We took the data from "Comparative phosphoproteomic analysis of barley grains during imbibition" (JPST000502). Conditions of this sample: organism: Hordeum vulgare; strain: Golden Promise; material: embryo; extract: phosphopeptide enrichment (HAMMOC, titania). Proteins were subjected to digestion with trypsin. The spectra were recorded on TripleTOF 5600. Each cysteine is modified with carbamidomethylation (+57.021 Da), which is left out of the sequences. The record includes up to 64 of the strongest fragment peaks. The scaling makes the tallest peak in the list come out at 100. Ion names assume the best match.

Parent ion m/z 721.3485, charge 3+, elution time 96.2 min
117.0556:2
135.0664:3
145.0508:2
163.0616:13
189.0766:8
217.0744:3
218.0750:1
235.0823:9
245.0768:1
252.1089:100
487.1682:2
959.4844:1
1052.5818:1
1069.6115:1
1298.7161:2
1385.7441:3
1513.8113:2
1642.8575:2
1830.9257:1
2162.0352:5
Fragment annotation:
- 1069.6115: y10
- 1298.7161: y13
- 1385.7441: y14
- 1513.8113: y15
- 1642.8575: y16
- 1830.9257: y18
- 959.4844: y19^2
- 245.0768: b2
- 1052.5818: y10-17
- 2162.0352: parent
Candidates:
1. DESSTEQSSAAPTGSVRPLSR (confidence 90%)
Mods: none; Elemental formula: C86H144N28O37; Monoisotopic mass: 2161.0247 Da; Intensity explained: 12%; Bonds covered: 7 of 20; Neutral mass: 2161.024 Da; Stretches of unproven order: D1-E2, S4-T5, S9-A11, P12-R21